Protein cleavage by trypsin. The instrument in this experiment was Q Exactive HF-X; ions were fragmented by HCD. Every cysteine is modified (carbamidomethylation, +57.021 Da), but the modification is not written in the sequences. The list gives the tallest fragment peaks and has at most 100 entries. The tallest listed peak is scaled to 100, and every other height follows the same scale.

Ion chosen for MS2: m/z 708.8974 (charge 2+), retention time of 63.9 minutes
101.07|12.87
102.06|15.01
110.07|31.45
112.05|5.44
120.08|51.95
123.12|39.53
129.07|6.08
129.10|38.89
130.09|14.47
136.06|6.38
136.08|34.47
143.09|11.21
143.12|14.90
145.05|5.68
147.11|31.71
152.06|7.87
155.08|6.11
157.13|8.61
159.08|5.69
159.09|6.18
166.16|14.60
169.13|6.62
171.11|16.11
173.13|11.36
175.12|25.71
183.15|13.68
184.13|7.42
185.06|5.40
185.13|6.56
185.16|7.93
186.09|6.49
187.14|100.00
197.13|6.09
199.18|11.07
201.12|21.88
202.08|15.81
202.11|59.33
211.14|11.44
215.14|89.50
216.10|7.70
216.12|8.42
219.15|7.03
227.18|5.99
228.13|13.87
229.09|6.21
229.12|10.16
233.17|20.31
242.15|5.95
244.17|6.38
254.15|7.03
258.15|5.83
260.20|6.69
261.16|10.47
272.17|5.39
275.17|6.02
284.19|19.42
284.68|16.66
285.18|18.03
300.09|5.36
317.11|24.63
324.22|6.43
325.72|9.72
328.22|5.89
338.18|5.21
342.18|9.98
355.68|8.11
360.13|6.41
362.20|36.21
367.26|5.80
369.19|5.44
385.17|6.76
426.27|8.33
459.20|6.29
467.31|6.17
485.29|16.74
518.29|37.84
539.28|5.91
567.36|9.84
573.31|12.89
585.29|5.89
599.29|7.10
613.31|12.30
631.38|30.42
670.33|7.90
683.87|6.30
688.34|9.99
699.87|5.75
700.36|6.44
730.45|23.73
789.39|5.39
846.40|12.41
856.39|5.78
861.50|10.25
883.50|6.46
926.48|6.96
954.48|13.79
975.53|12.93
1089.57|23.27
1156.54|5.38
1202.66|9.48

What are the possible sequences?
TLINNMVIGVSQK (high)

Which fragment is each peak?
imm. Q = 101.07, y1-H2O = 129.10, y1-NH3 = 130.09, y1 = 147.11, a2 = 187.14, b2-H2O = 197.13, b2 = 215.14, y2-NH3 = 258.15, y2 = 275.17, b3 = 328.22, internal INN = 342.18, y3 = 362.20, internal NNMV = 459.20, y5 = 518.29, b5-NH3 = 539.28, y6 = 631.38, b6-NH3 = 670.33, y7 = 730.45, y9 = 975.53, y10 = 1089.57, y11 = 1202.66

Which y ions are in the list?
y1, y2, y3, y5, y6, y7, y9, y10 and y11.

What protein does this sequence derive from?
Large ribosomal subunit protein uL6c (rpl6, D1J738), residues 70 to 82.